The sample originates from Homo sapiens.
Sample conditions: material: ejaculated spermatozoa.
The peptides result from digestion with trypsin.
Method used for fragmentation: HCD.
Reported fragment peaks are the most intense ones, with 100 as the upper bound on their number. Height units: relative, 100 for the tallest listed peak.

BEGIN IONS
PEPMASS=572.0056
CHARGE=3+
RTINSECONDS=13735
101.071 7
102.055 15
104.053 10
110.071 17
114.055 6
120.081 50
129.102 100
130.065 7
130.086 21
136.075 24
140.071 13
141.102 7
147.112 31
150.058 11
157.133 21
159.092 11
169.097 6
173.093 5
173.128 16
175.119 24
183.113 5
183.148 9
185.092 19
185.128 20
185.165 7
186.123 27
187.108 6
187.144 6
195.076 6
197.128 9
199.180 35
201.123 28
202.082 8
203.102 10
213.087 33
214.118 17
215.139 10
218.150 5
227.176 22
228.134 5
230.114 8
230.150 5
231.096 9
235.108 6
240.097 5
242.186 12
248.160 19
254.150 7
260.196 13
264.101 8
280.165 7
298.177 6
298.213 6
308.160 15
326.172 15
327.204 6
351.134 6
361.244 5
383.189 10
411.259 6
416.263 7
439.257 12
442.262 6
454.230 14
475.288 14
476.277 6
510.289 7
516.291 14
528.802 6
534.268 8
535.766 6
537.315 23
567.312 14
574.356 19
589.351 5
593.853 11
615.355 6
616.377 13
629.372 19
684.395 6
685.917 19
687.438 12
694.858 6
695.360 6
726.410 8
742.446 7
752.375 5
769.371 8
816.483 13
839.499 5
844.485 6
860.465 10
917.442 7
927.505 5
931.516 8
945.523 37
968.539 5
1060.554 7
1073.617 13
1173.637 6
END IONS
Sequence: ETILALKEEIVNLTK
Assignment confidence: 99%
Theoretical neutral mass: 1712.9924 Da | Matched intensity: 39% | Bond coverage: 13 of 14 | Species: Homo sapiens | Residues whose order the peaks leave open: E1-T2
Peak assignments: y1 (147.112), y2 (248.160), y3 (361.244), y4 (475.288), y5 (574.356), y6 (687.438), y7 (816.483), y8 (945.523), y9 (1073.617), y9^2 (537.315), y10^2 (593.853), y11^2 (629.372), y12^2 (685.917), y13^2 (742.446), b2 (231.096), y1-H2O (129.102), y1-NH3 (130.086), y2-H2O (230.150), y8-H2O (927.505), y9-NH3^2 (528.802), b2-H2O (213.087), b3-H2O (326.172), b4-H2O (439.257), b5-H2O (510.289), a1 (102.055), a2 (203.102), internal-ILA (298.213), internal-IVN (327.204), internal-ALKE (442.262)